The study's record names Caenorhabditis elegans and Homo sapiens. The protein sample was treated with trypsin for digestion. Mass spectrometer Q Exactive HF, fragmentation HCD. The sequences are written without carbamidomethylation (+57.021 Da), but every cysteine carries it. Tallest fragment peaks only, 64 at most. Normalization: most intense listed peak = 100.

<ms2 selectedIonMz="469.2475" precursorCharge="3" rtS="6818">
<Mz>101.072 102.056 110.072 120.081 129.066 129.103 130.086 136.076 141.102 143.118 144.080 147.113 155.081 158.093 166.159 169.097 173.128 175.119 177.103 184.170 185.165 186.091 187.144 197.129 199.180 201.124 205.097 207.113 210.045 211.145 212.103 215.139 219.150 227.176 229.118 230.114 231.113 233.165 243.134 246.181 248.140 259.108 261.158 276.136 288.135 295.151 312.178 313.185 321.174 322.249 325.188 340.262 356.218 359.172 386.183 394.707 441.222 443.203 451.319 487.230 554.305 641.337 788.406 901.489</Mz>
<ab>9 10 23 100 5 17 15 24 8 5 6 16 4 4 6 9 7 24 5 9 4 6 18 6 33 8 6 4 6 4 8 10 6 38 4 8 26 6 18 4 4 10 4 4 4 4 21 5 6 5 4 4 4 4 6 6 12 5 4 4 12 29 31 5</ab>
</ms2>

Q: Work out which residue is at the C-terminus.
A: R = arginine.

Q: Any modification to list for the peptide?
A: None to report.

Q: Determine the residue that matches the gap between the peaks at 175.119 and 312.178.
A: They sit 137.059 apart, and that matches histidine (H) (residue mass 137.059).

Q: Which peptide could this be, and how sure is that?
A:
1) QFGATIFSLEHR | very high

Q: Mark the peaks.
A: 120.081 imm. F; 788.406 y6; 641.337 y5; 175.119 y1; 110.072 imm. H; 312.178 y2; 187.144 TI-CO internal; 243.134 LE internal; 554.305 y4; 441.222 y3; 102.056 imm. E; 259.108 b2-NH3; 215.139 TI internal; 101.072 a1; 201.124 SL internal; 212.103 GAT-H2O internal; 230.114 GAT internal; 173.128 SL-CO internal; 233.165 IF-CO internal; 321.174 y5^2; 205.097 FG internal; 386.183 b4-H2O; 197.129 TI-H2O internal; 394.707 y6^2; 177.103 FG-CO internal; 129.066 GA internal; 901.489 y7; 487.230 b5-H2O; 295.151 y2-NH3; 248.140 a2; 276.136 b2; 158.093 y1-NH3; 261.158 IF internal

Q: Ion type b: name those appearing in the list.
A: b2.

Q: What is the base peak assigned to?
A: m/z 120.081 corresponds to imm. F, i.e. the immonium ion of phenylalanine.